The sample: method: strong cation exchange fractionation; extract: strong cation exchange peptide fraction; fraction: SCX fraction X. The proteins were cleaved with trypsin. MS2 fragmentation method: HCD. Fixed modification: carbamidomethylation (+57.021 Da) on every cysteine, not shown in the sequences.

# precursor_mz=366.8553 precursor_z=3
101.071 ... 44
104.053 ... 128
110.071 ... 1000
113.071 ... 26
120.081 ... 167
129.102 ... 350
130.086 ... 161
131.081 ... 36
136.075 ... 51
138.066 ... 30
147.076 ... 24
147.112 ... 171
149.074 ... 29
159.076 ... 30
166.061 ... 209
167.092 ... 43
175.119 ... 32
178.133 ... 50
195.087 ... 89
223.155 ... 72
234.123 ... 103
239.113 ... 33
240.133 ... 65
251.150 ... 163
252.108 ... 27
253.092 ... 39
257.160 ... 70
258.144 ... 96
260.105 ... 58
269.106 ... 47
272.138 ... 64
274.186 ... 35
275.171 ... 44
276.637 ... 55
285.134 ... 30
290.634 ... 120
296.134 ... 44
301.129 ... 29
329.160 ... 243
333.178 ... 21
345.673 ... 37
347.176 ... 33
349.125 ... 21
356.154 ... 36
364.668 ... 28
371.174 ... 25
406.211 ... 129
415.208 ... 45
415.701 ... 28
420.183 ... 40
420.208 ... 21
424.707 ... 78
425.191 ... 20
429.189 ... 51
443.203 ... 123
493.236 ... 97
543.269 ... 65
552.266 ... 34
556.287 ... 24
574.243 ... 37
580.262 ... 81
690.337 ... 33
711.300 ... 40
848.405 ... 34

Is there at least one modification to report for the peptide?
No, none.

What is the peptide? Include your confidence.
1) IHGTFHMQK (almost certain)

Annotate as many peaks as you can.
H immonium = 110.07, y1-18 = 129.10, y8(3+) = 329.16, y1 = 147.11, F immonium = 120.08, b2 = 251.15, y1-17 = 130.09, y3 = 406.21, M immonium = 104.05, int(HGTF) = 443.20, y8(2+) = 493.24, y2-17 = 258.14, int(HG) = 195.09, y7(2+) = 424.71, a2 = 223.16, y2-18 = 257.16, y4 = 543.27, y4(2+) = 272.14, int(MQ) = 260.11, int(HM) = 269.11, y2 = 275.17, int(HGT) = 296.13, Q immonium = 101.07, int(HG-28) = 167.09, y5(2+) = 345.67, int(GT-28) = 131.08, y7 = 848.41, b6(2+) = 347.18, y5 = 690.34, int(FH) = 285.13, int(GT) = 159.08, y7-18(2+) = 415.70, b5 = 556.29